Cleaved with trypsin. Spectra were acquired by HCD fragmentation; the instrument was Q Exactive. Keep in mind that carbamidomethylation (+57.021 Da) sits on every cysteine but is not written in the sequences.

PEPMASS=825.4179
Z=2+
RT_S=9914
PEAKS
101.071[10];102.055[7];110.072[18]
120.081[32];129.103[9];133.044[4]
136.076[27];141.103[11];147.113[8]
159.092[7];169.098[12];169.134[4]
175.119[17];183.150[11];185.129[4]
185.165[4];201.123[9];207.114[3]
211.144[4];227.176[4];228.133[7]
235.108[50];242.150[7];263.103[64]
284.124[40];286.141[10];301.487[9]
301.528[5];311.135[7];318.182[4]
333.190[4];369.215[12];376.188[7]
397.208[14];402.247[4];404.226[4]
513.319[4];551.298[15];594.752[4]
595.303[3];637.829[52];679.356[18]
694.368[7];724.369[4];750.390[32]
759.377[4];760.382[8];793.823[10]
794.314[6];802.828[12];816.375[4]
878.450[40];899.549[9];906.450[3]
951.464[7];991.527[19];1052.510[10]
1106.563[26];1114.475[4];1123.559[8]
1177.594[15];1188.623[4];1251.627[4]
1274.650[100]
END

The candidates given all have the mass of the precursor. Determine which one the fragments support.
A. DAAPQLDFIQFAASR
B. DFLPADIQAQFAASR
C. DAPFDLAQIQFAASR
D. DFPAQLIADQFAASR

Answer: B (DFLPADIQAQFAASR). Looking at matched b and y ions, we get 5 for A, 15 for B, 7 for C and 7 for D.

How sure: 99%
Peak labels: 1274.650: y12, 263.103: b2, 637.829: y12²⁺, 235.108: a2, 284.124: int(PAD), 878.450: y8, 120.081: imm. F, 750.390: y7, 1106.563: y10, 991.527: y9, 679.356: y6, 175.119: y1, 551.298: y5, 1177.594: y11, 397.208: int(LPAD), 169.098: int(PA), 183.150: int(LP-CO), 141.103: int(PA-CO), 101.071: imm. Q, 694.368: y13²⁺, 242.150: int(IQ), 376.188: b3, 404.226: y4, 211.144: int(LP), 333.190: y3